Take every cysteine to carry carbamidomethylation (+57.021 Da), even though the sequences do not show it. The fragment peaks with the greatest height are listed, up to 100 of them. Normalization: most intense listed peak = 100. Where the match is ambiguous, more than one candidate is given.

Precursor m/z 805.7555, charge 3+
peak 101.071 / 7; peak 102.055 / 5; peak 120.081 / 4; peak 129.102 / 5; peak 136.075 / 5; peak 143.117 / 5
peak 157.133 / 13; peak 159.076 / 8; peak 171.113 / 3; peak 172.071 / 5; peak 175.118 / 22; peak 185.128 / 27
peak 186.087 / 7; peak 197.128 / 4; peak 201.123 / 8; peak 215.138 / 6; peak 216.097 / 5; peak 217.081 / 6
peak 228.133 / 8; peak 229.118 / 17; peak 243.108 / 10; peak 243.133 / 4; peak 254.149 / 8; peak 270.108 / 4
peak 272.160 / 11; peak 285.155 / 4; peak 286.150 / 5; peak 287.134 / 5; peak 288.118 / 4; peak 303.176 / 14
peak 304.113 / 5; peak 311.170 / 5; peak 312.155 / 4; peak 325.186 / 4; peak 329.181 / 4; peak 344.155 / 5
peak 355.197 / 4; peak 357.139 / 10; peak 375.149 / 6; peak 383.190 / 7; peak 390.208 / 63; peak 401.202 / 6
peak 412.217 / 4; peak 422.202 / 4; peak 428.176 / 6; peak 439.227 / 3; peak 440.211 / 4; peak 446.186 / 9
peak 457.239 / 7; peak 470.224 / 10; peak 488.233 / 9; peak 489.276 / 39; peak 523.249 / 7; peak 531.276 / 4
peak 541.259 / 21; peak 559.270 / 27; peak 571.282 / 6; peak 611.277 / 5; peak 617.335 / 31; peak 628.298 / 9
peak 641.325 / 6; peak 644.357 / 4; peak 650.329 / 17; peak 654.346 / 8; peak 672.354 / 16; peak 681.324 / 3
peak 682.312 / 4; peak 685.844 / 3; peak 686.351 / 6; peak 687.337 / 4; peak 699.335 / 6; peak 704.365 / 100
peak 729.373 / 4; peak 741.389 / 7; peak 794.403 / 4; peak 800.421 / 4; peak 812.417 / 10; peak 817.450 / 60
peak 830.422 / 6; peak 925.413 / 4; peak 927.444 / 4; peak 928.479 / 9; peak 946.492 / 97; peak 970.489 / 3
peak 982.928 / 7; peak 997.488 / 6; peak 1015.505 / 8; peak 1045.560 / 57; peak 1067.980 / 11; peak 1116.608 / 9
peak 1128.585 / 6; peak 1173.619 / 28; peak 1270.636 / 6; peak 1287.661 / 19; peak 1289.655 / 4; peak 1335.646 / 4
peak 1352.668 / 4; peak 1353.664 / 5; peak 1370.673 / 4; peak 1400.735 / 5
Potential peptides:
1. IASESALGTGQLNGAVELSQVSQR (99%)
Mods: none
Formula: C100H171N31O38
Theoretical neutral mass: 2414.2401 Da
Mass error: +1.9 ppm
Stretches of unproven order: I1-A2, G10-Q11, G14-A15
Ions assigned: 704.365 -> y(6), 946.492 -> y(8), 390.208 -> y(3), 817.450 -> y(7), 1045.560 -> y(9), 489.276 -> y(4), 617.335 -> y(5), 1173.619 -> y(11), 185.128 -> b(2), 559.270 -> b(6), 175.118 -> y(1), 541.259 -> b(6)-H2O, 1287.661 -> y(12), 229.118 -> int(VE), 672.354 -> b(7), 303.176 -> y(2), 157.133 -> a(2), 272.160 -> b(3), 470.224 -> b(5)-H2O, 812.417 -> b(9)-H2O, 243.108 -> int(NGA), 928.479 -> y(8)-H2O, 488.233 -> b(5), 654.346 -> b(7)-H2O, 201.123 -> int(LS), 228.133 -> int(LN), 1015.505 -> b(11), 159.076 -> int(AS), 254.149 -> b(3)-H2O, 101.071 -> immonium Q, 186.087 -> int(GQ), 383.190 -> b(4)-H2O, 686.351 -> y(6)-H2O, 997.488 -> b(11)-H2O, 375.149 -> int(ASES), 217.081 -> int(SE), 830.422 -> b(9), 215.138 -> int(EL-CO), 1128.585 -> b(12), 401.202 -> b(4), 1270.636 -> y(12)-NH3, 216.097 -> int(SQ), 102.055 -> immonium E, 172.071 -> int(NG), 1353.664 -> b(15)-NH3, 304.113 -> int(SES), 143.117 -> int(LG-CO), 344.155 -> int(GTGQ), 1400.735 -> y(13), 287.134 -> int(TGQ), 311.170 -> int(LSQ-H2O), 286.150 -> y(2)-NH3, 285.155 -> int(LNG), 531.276 -> a(6), 329.181 -> int(LSQ), 288.118 -> int(ASE), 243.133 -> int(EL), 687.337 -> y(6)-NH3, 800.421 -> y(7)-NH3, 644.357 -> a(7), 729.373 -> b(8), 1352.668 -> b(15)-H2O, 270.108 -> int(ASE-H2O), 171.113 -> int(LG)

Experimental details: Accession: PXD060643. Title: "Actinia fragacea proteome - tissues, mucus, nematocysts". Sample organism: Actinia fragacea. Digestion of the proteins employed trypsin. Data acquired on Q Exactive HF.